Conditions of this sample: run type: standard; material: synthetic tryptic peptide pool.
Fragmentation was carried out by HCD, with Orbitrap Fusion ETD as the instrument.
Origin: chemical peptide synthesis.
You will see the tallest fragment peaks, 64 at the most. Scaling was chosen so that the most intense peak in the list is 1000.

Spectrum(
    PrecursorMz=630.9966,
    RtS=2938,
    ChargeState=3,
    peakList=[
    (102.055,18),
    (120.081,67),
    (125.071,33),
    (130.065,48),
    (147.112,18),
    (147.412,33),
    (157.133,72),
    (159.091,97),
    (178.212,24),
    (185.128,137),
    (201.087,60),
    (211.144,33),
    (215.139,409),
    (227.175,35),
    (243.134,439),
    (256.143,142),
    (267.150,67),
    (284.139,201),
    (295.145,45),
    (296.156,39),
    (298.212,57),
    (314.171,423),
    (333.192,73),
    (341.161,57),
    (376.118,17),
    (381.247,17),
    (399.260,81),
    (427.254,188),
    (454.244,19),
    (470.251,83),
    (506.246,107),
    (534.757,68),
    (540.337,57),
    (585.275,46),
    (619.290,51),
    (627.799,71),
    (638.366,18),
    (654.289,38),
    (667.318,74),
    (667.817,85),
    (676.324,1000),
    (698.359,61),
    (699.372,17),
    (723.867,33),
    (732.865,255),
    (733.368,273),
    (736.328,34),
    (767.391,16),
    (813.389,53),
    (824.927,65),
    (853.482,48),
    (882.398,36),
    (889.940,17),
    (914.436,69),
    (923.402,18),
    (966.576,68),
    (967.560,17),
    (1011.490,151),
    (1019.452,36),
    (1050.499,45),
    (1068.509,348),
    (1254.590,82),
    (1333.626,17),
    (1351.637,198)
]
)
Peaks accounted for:
147.112,y(1) +K
333.192,y(2) +W
470.251,y(3) +H
585.275,y(4) +D
698.359,y(5) +I
813.389,y(6) +D
914.436,y(7) +T
1011.490,y(8) +P
506.246,y(8)(2+)
1068.509,y(9) +G
534.757,y(9)(2+)
1254.590,y(10) +W
627.799,y(10)(2+)
1351.637,y(11) +P
676.324,y(11)(2+)
732.865,y(12)(2+) +L
824.927,y(14)(2+) +AI
243.134,b(2) +IE
314.171,b(3) +A
427.254,b(4) +I
540.337,b(5) +L
284.139,y(4)-18(2+)
1050.499,y(9)-18
619.290,y(10)-17(2+)
1333.626,y(11)-18
667.318,y(11)-18(2+)
667.817,y(11)-17(2+)
723.867,y(12)-18(2+)
296.156,b(3)-18
215.139,a(2)
399.260,a(4)
157.133,internal-AI-28
185.128,internal-AI
201.087,internal-EA
211.144,internal-LP
227.175,internal-IL
298.212,internal-AIL
341.161,internal-PWG
454.244,internal-LPWG
654.289,internal-PWGPTD
102.055,immonium E
159.091,immonium W
699.372,y(5)+i
733.368,y(12)(2+)+i
Sequence: IEAILPWGPTDIDHWK, 99%
Modifications: none
Calculated monoisotopic mass: 1889.9676 Da
Bond coverage: 14 of 15
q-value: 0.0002